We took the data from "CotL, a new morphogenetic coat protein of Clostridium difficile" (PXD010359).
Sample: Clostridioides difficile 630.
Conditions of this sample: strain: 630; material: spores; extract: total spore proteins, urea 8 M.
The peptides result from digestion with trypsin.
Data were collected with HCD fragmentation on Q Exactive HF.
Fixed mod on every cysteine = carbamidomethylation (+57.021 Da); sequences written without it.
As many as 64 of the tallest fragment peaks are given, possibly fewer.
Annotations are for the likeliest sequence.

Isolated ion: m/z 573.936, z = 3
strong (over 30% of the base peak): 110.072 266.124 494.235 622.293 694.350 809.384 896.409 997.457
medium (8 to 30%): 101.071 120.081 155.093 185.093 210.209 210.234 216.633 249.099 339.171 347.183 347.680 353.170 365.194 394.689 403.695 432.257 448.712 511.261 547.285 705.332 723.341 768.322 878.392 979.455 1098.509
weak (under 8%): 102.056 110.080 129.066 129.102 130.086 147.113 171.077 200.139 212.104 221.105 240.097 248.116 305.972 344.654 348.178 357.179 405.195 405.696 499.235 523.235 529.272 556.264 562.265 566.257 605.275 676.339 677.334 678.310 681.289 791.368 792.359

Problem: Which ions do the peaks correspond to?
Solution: 101.07 -> imm. Q | 102.06 -> imm. E | 110.07 -> imm. H | 120.08 -> imm. F | 129.10 -> y_1-18 | 130.09 -> y_1-17 | 147.11 -> y_1 | 216.63 -> y_3^2 | 248.12 -> b_2-18 | 249.10 -> b_2-17 | 266.12 -> b_2 | 339.17 -> y_5-17^2 | 347.18 -> b_3-18 | 347.68 -> y_5^2 | 353.17 -> b_6-18^2 | 357.18 -> internal QVE | 365.19 -> b_3 | 403.70 -> b_7-18^2 | 405.20 -> y_6^2 | 432.26 -> y_3 | 448.71 -> y_7^2 | 494.24 -> b_4 | 499.24 -> y_8^2 | 529.27 -> y_4-18 | 547.29 -> y_4 | 605.28 -> b_5-17 | 622.29 -> b_5 | 676.34 -> y_5-18 | 677.33 -> y_5-17 | 678.31 -> y_11^2 | 694.35 -> y_5 | 705.33 -> b_6-18 | 723.34 -> b_6 | 791.37 -> y_6-18 | 792.36 -> y_6-17 | 809.38 -> y_6 | 878.39 -> y_7-18 | 896.41 -> y_7 | 979.46 -> y_8-18 | 997.46 -> y_8 | 1098.51 -> y_9

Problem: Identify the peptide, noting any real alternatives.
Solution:
- HQVEQTTSDFDREK 99%

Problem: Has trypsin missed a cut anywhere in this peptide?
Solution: 1 (after R12).

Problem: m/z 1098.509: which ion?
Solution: At m/z 1098.509: y_9, corresponding to the last 9 residues (TTSDFDREK), charge 1+.

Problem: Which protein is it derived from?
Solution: Chaperonin GroEL (groEL, Q18CT5), residues 349 to 362.